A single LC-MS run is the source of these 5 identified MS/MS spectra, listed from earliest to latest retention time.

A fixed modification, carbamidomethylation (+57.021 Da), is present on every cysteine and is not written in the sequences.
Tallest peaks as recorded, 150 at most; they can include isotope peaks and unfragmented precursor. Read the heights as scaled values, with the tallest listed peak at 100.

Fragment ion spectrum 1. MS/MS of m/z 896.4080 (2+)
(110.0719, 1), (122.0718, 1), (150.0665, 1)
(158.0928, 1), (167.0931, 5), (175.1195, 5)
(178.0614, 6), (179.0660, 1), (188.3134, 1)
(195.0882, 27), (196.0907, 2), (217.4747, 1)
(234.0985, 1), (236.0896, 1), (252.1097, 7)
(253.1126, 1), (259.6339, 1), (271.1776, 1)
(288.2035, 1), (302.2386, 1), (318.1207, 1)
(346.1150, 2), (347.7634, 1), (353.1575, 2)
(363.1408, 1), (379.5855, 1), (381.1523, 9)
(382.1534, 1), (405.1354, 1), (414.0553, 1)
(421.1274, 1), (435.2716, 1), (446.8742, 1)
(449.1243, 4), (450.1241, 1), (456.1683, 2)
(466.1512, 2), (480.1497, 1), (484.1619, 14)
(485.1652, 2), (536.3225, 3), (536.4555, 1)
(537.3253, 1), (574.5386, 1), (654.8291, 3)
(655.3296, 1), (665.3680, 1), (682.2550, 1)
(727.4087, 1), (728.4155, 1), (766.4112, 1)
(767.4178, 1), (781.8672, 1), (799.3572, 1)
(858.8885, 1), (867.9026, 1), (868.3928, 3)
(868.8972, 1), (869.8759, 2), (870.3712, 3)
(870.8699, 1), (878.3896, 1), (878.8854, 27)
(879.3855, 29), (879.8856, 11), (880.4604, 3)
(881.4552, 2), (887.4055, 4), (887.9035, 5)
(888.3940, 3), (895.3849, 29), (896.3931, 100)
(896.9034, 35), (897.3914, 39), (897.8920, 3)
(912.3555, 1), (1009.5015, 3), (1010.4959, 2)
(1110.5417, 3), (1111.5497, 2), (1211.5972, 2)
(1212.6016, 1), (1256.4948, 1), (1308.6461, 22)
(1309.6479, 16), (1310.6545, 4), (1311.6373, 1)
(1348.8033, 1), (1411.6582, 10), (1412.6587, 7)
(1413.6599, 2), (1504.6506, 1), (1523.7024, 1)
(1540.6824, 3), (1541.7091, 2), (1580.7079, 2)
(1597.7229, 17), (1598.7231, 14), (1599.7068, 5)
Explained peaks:
  195.0882 b2
  1308.6461 y11
  1597.7229 y13
  1309.6479 y11 13C
  1598.7231 y13 13C
  484.1619 b4
  175.1195 y1
  887.9035 p-H2O++ 13C
  1599.7068 b14-H2O
  167.0931 a2
  887.4055 p-H2O++
  1310.6545 y11 13C2
  1110.5417 y9
  880.4604 y7
  1009.5015 y8
  654.8291 y11++
  536.3225 y4
  485.1652 b4 13C
  1580.7079 y13-NH3
  456.1683 a4
  196.0907 b2 13C
  1211.5972 y10
  1111.5497 y9 13C
  466.1512 b4-H2O
  1010.4959 y8 13C
  912.3555 b8
  435.2716 y3
  766.4112 y6
  655.3296 y11++ 13C
  110.0719 imm. H
  1212.6016 y10 13C
  1256.4948 b11
  799.3572 y13++
  682.2550 b6
  288.2035 y2
  537.3253 y4 13C
  767.4178 y6 13C
  665.3680 y5
  271.1776 y2-NH3
  158.0928 y1-NH3
Match: HGECPTTENTETFIR [95%]

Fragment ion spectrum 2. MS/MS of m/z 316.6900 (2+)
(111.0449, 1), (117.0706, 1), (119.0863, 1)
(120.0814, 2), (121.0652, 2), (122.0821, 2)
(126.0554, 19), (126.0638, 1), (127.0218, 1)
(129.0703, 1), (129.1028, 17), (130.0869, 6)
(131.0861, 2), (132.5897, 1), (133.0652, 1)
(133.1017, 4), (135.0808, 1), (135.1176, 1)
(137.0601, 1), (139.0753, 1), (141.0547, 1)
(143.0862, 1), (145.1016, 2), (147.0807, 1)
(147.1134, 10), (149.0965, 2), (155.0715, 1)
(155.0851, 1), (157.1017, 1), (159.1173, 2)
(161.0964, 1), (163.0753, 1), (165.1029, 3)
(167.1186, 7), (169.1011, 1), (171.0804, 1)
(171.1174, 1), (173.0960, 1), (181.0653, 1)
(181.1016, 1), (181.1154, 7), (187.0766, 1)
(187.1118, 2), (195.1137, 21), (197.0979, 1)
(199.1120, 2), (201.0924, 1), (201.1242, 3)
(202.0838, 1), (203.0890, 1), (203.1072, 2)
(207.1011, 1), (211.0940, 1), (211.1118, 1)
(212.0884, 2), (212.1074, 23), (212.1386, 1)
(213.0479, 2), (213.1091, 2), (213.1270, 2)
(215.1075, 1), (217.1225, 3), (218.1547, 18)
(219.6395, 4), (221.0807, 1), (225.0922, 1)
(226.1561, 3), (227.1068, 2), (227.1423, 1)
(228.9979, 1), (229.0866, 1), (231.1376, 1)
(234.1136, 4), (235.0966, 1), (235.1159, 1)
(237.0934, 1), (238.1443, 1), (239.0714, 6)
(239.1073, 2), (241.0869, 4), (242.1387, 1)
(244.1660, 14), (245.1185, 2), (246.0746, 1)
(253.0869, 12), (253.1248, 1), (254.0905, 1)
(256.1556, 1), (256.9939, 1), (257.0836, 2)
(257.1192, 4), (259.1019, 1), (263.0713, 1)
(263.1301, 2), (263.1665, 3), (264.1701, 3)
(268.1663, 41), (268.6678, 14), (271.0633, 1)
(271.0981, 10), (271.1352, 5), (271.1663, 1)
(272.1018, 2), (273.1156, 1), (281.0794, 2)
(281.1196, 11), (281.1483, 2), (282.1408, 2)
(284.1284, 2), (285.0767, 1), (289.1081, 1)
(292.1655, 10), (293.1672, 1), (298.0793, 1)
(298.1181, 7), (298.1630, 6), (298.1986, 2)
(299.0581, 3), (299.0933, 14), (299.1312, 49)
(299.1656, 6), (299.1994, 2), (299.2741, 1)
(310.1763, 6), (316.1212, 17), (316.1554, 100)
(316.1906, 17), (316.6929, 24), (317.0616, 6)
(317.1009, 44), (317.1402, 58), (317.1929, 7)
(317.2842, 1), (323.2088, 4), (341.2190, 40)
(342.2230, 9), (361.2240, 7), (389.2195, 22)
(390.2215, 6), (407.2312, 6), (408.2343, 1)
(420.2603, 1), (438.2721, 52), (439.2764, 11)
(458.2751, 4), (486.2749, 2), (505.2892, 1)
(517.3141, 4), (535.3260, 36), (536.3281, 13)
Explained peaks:
  438.2721 y4
  268.1663 y5++
  341.2190 y3
  535.3260 y5
  316.6929 p++
  389.2195 b4
  195.1137 b2
  129.1028 y1-H2O
  244.1660 y2
  268.6678 y5++ 13C
  536.3281 y5 13C
  439.2764 y4 13C
  292.1655 b3
  147.1134 y1
  342.2230 y3 13C
  167.1186 a2
  361.2240 a4
  130.0869 y1-NH3
  390.2215 b4 13C
  458.2751 a5
  219.6395 y4++
  323.2088 y3-H2O
  226.1561 y2-H2O
  264.1701 a3
  486.2749 b5
  293.1672 b3 13C
  420.2603 y4-H2O
  227.1423 y2-NH3
Match: PPPPPK [90%]

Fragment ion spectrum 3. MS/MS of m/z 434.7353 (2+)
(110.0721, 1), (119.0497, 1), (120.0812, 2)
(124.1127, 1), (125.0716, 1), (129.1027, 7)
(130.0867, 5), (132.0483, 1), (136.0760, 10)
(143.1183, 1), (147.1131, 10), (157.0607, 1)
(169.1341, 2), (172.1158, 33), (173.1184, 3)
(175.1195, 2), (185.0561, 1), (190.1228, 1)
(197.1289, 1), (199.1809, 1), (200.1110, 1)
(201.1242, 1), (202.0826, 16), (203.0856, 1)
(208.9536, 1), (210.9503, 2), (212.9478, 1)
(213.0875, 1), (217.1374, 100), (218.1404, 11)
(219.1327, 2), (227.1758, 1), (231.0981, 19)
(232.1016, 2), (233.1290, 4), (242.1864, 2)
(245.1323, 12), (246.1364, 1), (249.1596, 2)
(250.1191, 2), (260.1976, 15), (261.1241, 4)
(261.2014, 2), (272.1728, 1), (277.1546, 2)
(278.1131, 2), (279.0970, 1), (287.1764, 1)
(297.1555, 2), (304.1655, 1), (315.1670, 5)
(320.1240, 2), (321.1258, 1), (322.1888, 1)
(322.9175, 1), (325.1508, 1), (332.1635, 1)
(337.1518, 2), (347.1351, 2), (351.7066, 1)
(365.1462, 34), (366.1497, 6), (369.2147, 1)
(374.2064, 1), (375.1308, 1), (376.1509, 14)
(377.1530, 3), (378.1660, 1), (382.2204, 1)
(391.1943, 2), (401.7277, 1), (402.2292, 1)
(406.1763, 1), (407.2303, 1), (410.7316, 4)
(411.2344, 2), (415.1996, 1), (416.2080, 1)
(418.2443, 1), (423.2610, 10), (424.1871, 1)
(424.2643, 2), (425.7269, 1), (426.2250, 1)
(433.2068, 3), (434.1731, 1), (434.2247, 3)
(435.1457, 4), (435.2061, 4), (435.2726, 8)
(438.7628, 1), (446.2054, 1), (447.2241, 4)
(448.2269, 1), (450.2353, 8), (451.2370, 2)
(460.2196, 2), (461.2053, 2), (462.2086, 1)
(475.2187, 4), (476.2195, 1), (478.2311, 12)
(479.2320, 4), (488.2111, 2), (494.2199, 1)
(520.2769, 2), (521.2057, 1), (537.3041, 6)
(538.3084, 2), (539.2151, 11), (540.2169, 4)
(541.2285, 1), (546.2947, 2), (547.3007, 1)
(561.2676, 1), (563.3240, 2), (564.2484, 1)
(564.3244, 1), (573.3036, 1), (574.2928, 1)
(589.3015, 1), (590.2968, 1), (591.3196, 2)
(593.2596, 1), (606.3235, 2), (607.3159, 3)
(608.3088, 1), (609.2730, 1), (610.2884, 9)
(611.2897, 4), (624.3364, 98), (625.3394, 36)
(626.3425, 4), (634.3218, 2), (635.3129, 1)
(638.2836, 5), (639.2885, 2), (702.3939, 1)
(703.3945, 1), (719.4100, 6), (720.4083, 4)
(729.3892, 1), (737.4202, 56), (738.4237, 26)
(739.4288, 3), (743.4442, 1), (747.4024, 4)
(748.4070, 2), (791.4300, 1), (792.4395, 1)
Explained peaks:
  217.1374 a2
  624.3364 y5
  737.4202 y6
  625.3394 y5 13C
  365.1462 internal SNY
  738.4237 y6 13C
  202.0826 internal SN
  260.1976 y2
  478.2311 internal LSNY
  245.1323 b2
  218.1404 a2 13C
  147.1131 y1
  423.2610 y3
  136.0760 imm. Y
  129.1027 y1-H2O
  366.1497 internal SNY 13C
  719.4100 y6-H2O
  537.3041 y4
  130.0867 y1-NH3
  315.1670 internal LSN
  720.4083 y6-H2O 13C
  626.3425 y5 13C2
  479.2320 internal LSNY 13C
  607.3159 y5-NH3
  739.4288 y6 13C2
  242.1864 y2-H2O
  249.1596 internal YL-CO
  347.1351 internal SNY-H2O
  278.1131 internal NY
  250.1191 internal NY-CO
  538.3084 y4 13C
  424.2643 y3 13C
  297.1555 internal LSN-H2O
  261.2014 y2 13C
  606.3235 y5-H2O
  277.1546 internal YL
  520.2769 y4-NH3
  246.1364 b2 13C
  201.1242 internal LS
  332.1635 b3
  609.2730 b5
  203.0856 internal SN 13C
  369.2147 y6++
  425.7269 p-H2O++
  426.2250 p-H2O++ 13C
  446.2054 b4
Match: MLSNYLK [99%]

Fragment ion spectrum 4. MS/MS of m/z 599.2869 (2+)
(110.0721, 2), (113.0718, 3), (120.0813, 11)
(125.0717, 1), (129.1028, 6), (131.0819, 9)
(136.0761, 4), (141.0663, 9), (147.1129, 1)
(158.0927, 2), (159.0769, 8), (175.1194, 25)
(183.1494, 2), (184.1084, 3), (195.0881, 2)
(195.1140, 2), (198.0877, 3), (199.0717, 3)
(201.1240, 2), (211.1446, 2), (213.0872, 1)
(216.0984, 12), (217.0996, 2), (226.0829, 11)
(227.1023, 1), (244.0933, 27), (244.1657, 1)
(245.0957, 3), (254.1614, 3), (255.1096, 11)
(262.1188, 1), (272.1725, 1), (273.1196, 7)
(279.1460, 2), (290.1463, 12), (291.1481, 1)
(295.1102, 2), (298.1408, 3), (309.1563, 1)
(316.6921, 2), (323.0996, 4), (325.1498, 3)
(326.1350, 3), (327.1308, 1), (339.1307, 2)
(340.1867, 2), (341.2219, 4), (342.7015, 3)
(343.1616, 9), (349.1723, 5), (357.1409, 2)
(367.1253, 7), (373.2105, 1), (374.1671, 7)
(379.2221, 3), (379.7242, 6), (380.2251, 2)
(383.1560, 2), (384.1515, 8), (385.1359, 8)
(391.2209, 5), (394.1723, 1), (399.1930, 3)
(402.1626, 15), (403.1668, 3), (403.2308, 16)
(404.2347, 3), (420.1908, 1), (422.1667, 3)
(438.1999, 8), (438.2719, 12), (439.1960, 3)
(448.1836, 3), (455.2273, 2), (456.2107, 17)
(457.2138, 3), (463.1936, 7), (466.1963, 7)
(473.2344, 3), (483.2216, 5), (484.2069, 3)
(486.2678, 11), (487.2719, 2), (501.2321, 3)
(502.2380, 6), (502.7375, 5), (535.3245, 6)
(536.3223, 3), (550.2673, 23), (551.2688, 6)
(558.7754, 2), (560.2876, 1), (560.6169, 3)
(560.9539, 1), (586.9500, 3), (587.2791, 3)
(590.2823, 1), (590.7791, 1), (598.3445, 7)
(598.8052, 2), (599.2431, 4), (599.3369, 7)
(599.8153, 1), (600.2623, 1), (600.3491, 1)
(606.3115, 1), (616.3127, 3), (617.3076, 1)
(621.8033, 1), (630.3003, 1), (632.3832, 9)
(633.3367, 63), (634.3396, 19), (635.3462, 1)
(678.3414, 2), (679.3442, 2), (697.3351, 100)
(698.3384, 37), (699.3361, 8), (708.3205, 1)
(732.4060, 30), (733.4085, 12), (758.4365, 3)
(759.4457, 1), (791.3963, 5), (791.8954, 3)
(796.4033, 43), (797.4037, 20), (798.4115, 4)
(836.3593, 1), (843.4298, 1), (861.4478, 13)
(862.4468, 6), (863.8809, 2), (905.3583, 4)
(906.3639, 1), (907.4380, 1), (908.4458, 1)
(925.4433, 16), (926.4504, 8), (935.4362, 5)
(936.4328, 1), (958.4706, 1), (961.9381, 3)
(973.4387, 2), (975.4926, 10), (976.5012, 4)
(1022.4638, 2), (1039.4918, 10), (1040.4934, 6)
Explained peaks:
  697.3351 y5
  633.3367 y5-CH4SO
  796.4033 y6
  698.3384 y5 13C
  732.4060 y6-CH4SO
  244.0933 internal NE
  175.1194 y1
  550.2673 y4
  797.4037 y6 13C
  634.3396 y5-CH4SO 13C
  403.2308 y3
  925.4433 y7
  402.1626 b4
  861.4478 y7-CH4SO
  290.1463 y2
  733.4085 y6-CH4SO 13C
  216.0984 internal TN
  120.0813 imm. F
  486.2678 y4-CH4SO
  226.0829 internal NE-H2O
  255.1096 b3-H2O
  1039.4918 y8
  975.4926 y8-CH4SO
  131.0819 a2
  141.0663 b2-H2O
  343.1616 internal NEV
  384.1515 b4-H2O
  385.1359 b4-NH3
  699.3361 y5 13C2
  159.0769 b2
  926.4504 y7 13C
  273.1196 b3
  374.1671 a4
  1040.4934 y8 13C
  551.2688 y4 13C
  862.4468 y7-CH4SO 13C
  349.1723 y5++
  483.2216 b5-H2O
  976.5012 y8-CH4SO 13C
  798.4115 y6 13C2
  473.2344 a5
  501.2321 b5
  325.1498 internal NEV-H2O
  484.2069 b5-NH3
  198.0877 internal TN-H2O
  404.2347 y3 13C
  245.0957 internal NE 13C
  403.1668 b4 13C
  487.2719 y4-CH4SO 13C
  295.1102 internal FM(ox)
  1022.4638 y8-NH3
  217.0996 internal TN 13C
  158.0927 y1-NH3
  590.2823 p-H2O++
  635.3462 y5-CH4SO 13C2
  590.7791 p-H2O++ 13C
  908.4458 y7-H2O 13C
  291.1481 y2 13C
  907.4380 y7-H2O
Match: GTNEVFM(ox)IDR [99%]

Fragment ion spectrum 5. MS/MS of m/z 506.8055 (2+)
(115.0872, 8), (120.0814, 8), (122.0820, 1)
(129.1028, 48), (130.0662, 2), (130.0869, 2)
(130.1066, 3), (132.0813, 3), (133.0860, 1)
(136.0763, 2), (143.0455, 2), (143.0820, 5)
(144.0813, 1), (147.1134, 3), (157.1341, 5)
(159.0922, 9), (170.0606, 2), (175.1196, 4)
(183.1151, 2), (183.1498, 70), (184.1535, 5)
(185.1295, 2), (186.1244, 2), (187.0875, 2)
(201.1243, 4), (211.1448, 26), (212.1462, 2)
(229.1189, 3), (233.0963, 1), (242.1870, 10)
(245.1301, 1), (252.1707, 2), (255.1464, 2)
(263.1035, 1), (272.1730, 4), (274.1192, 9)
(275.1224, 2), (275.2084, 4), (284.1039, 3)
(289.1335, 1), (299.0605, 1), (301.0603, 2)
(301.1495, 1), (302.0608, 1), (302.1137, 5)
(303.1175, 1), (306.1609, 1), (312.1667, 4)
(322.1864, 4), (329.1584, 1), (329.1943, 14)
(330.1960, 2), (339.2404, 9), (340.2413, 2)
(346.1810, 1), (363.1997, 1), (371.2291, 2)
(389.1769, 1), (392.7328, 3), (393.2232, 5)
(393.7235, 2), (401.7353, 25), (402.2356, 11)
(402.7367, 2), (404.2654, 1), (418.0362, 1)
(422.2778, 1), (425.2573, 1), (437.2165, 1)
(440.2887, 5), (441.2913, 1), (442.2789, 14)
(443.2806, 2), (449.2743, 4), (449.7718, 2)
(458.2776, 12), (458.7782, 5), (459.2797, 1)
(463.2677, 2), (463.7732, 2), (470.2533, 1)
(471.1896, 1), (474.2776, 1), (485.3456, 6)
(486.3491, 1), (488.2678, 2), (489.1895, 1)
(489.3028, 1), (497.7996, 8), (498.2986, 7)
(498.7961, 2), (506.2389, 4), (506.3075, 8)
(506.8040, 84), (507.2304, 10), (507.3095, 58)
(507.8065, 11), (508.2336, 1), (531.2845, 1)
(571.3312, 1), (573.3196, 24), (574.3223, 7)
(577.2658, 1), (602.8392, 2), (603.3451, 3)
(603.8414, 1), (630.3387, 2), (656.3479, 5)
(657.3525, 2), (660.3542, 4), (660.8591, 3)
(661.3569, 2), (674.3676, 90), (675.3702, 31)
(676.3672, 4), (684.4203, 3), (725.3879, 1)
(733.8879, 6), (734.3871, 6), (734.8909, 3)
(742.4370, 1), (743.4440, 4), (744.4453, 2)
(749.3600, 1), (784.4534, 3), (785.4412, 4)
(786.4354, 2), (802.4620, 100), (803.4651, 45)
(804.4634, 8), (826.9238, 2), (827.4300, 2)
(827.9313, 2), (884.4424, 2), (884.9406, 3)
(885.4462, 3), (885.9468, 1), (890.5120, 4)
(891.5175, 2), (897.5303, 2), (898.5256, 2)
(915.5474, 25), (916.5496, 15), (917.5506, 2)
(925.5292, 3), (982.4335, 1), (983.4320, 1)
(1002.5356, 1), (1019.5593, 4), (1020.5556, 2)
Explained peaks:
  802.4620 y7
  674.3676 y6
  506.8040 p++
  183.1498 a2
  507.3095 p++ 13C
  803.4651 y7 13C
  675.3702 y6 13C
  211.1448 b2
  915.5474 y8
  401.7353 y7++
  573.3196 y5
  916.5496 y8 13C
  329.1943 y3
  442.2789 y4
  458.2776 y8++
  402.2356 y7++ 13C
  507.8065 p++ 13C2
  242.1870 internal LK
  339.2404 b3
  497.7996 p-H2O++
  804.4634 y7 13C2
  574.3223 y5 13C
  498.2986 p-H2O++ 13C
  184.1535 a2 13C
  458.7782 y8++ 13C
  440.2887 b4
  393.2232 y7-NH3++
  175.1196 y1
  676.3672 y6 13C2
  272.1730 y2
  785.4412 y7-NH3
  449.2743 y8-H2O++
  312.1667 y3-NH3
  784.4534 y7-H2O
  392.7328 y7-H2O++
  684.4203 b6
  212.1462 b2 13C
  393.7235 y7-NH3++ 13C
  917.5506 y8 13C2
  255.1464 y2-NH3
  443.2806 y4 13C
  340.2413 b3 13C
  498.7961 p-H2O++ 13C2
  330.1960 y3 13C
  449.7718 y8-H2O++ 13C
  898.5256 y8-NH3
  402.7367 y7++ 13C2
  897.5303 y8-H2O
  441.2913 b4 13C
  474.2776 internal LKTM
  571.3312 b5
  422.2778 b4-H2O
  346.1810 internal TML
  233.0963 internal TM
  459.2797 y8++ 13C2
Match: PLKTMLGPR [99%]

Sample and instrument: Sample species: Homo sapiens. The peptide ions were fragmented by HCD.